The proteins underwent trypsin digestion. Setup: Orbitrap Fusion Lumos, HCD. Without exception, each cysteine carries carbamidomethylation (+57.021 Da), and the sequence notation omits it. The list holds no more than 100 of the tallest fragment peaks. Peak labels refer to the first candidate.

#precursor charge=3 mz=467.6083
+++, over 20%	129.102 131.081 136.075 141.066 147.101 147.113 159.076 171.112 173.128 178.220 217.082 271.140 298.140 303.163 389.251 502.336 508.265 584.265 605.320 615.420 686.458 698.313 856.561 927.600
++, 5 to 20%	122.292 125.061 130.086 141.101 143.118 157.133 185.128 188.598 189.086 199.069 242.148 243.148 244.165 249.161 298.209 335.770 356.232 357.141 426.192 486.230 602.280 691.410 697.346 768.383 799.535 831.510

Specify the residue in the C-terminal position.
The residue is lysine (K).

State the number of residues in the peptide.
Peptide length = 13 residues.

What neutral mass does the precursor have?
Taking the proton mass 1.00728 off the m/z and then multiplying by 3 gives 1399.803 Da.

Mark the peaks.
y1-H2O: 129.102
y1-NH3: 130.086
a2: 131.081
b2-H2O: 141.066
int(VA-CO): 143.118
y1: 147.113
int(LA-CO): 157.133
b2: 159.076
int(VA): 171.112
int(LA): 185.128
int(TD-CO): 189.086
int(TD): 217.082
int(AGL): 242.148
int(IK[+114.0429]): 356.232
b4-H2O: 357.141
y2: 389.251
y3: 502.336
b7-H2O: 584.265
b7: 602.280
y4: 615.420
y5: 686.458
b8-H2O: 697.346
b9-H2O: 768.383
y6: 799.535
y7: 856.561
y8: 927.600

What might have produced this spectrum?
GTDTVAGLALIK[+114.0429]K, 99%

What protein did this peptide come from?
Nicotinamide phosphoribosyltransferase (NAMPT, P43490), residues 217 to 229.

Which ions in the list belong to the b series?
b2 and b7.